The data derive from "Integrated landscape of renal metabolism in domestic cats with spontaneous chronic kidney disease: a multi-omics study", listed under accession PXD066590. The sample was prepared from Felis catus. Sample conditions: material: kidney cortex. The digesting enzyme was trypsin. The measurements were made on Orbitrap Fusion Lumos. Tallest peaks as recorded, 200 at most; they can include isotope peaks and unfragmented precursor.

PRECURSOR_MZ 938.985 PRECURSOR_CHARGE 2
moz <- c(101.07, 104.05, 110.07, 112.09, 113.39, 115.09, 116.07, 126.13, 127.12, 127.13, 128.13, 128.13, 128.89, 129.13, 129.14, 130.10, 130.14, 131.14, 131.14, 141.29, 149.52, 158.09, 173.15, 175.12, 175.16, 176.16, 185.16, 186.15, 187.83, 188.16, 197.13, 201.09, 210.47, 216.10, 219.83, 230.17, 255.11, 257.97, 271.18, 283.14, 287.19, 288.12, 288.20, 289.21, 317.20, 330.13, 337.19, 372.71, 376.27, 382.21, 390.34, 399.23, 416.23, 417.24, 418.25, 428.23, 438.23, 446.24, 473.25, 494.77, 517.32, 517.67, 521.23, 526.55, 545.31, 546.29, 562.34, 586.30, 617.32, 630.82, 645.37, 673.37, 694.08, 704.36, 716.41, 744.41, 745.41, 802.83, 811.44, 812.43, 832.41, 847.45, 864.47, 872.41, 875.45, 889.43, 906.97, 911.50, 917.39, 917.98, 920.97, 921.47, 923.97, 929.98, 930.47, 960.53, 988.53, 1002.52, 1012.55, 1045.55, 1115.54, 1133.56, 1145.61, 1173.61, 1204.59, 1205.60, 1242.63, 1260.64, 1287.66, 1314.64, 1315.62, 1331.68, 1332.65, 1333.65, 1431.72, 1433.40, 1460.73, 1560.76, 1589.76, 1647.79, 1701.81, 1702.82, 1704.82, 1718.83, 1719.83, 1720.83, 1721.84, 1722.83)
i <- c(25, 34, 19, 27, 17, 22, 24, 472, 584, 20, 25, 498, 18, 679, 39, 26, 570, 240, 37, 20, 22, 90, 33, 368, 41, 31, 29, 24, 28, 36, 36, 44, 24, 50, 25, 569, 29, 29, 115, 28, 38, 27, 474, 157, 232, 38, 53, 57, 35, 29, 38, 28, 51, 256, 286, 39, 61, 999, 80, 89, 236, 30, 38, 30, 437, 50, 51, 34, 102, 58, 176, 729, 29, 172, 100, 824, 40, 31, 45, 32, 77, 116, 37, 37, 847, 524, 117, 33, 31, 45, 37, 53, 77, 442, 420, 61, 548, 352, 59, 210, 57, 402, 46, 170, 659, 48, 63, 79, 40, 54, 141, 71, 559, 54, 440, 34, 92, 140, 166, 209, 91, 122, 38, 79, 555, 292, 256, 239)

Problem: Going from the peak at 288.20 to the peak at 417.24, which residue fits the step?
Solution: gap=129.04; residue=glutamate (E); residue mass=129.04

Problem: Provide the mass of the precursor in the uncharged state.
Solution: Evaluating 2 × (m/z − 1.00728) gives 1875.955 Da.

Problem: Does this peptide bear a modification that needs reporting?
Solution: Modified: yes (a TMT 6/10/11-plex tag on the N-terminus).

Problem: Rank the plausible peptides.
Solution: (+229.16)-SEVQAMLGQSAEELR
Assignment confidence: secure

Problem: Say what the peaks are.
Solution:
- immonium Q, 101.07
- immonium M, 104.05
- immonium R-NH3, 112.09
- tag reporter, 126.13
- tag reporter, 127.12
- tag reporter, 127.13
- tag reporter, 128.13
- tag reporter, 128.13
- tag reporter, 129.13
- tag reporter, 129.14
- tag reporter, 130.14
- tag reporter, 131.14
- tag reporter, 131.14
- y1-NH3, 158.09
- y1, 175.12
- AE internal, 201.09
- QS internal, 216.10
- tag ion, 230.17
- y2-NH3, 271.18
- SAE internal, 288.12
- y2, 288.20
- y2 isotope, 289.21
- b1, 317.20
- AEE internal, 330.13
- y3-H2O, 399.23
- y3, 417.24
- a2, 418.25
- b2-H2O, 428.23
- b2, 446.24
- a3, 517.32
- b3, 545.31
- y4, 546.29
- y5, 617.32
- a4, 645.37
- b4, 673.37
- y6, 704.36
- a5, 716.41
- b5, 744.41
- b5 isotope, 745.41
- y7, 832.41
- a6, 847.45
- y8-NH3, 872.41
- b6, 875.45
- y8, 889.43
- prec-H2O++, 929.98
- prec-H2O++ isotope, 930.47
- a7, 960.53
- b7, 988.53
- y9, 1002.52
- b8, 1045.55
- y10-H2O, 1115.54
- y10, 1133.56
- a9, 1145.61
- b9, 1173.61
- y11, 1204.59
- y11 isotope, 1205.60
- b10-H2O, 1242.63
- b10, 1260.64
- b11-NH3, 1314.64
- y12-NH3, 1315.62
- b11, 1331.68
- y12, 1332.65
- y12 isotope, 1333.65
- y13, 1431.72
- b12, 1460.73
- y14, 1560.76
- b13, 1589.76

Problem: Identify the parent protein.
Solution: Apolipoprotein E (NOP53, A0ABI7Y5R7), residues 351 to 365.

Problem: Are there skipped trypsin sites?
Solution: There are none.

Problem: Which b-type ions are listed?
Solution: b1, b2, b3, b4, b5, b6, b7, b8, b9, b10, b11, b12 and b13.

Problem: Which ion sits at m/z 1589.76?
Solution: The ion b13 accounts for m/z 1589.76: the first 13 residues (SEVQAMLGQSAEE), charge 1+.